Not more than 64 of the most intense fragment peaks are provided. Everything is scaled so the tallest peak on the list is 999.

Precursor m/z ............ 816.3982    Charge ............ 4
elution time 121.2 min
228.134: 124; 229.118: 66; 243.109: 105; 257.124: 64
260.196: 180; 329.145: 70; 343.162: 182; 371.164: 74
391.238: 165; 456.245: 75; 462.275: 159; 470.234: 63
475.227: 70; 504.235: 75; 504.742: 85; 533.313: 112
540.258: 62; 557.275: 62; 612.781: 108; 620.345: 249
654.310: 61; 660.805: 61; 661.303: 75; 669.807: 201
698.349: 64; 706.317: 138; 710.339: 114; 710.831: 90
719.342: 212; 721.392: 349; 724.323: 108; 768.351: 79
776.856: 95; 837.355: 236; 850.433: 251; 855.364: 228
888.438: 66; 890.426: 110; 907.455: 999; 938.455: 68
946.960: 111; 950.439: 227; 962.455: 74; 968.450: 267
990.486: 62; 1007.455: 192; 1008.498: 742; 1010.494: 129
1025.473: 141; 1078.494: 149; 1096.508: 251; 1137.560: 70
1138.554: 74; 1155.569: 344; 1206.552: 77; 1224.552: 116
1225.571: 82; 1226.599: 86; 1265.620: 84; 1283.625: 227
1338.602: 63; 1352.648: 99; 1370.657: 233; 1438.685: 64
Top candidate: EAEGSHIMLGAQNVDLNLSGAFTGETSAAMLK
Reliability: 0.99
Modified residues: none | Monoisotopic mass: 3261.5646 Da | Explained intensity: 91% | Source protein: Triosephosphate isomerase (tpiA, P0A860) | Protein positions: 53-84 | Taxon: Escherichia coli | Observed mass: 3261.564 Da | Residues the ladder does not order: E1-I7, L16-N17, L31-K32
Fragment assignments:
int LN	228.134
int DL	229.118
int QN	243.109
int GAQ	257.124
y2	260.196
int NVD	329.145
int DLN	343.162
int GAQN	371.164
y3	391.238
int DLNL	456.245
y4	462.275
b10-H2O^2+	504.235
y5	533.313
b12^2+	612.781
y6	620.345
b13-H2O^2+	660.805
b13-NH3^2+	661.303
b13^2+	669.807
b7-H2O	706.317
b14-H2O^2+	710.339
b14-NH3^2+	710.831
b14^2+	719.342
y7	721.392
b7	724.323
b15-NH3^2+	768.351
b15^2+	776.856
b8-H2O	837.355
y8	850.433
b8	855.364
b17^2+	890.426
y9	907.455
b18-NH3^2+	938.455
b18^2+	946.960
b9-H2O	950.439
b9	968.450
b19^2+	990.486
b10-H2O	1007.455
y10	1008.498
b10	1025.473
b11-H2O	1078.494
b11	1096.508
y11-H2O	1137.560
y11-NH3	1138.554
y11	1155.569
b12-H2O	1206.552
b12	1224.552
y12	1226.599
y13-H2O	1265.620
y13	1283.625
b13	1338.602
y14-H2O	1352.648
y14	1370.657

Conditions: The study covers Escherichia coli and Bacillus subtilis subsp. subtilis 6051-HGW. Benchmark for protein-based stable isotope probing: Escherichia coli and Bacillus subtilis pure cultures were grown to saturation labeling with glucose in which 0 to 10% was replaced by single-carbon labeled 13C2 glucose (eight levels, triplicate cultures). Proteomes were measured to test algorithms estimating 13C content of peptides. The sample: strain: K12; material: cells; medium: M9 minimal medium with glucose; treatment: glucose-2-13C labeling; dose: 0% 13C2 glucose (natural abundance). Protein cleavage by trypsin. MS2 spectra: HCD, acquired on Q Exactive Plus.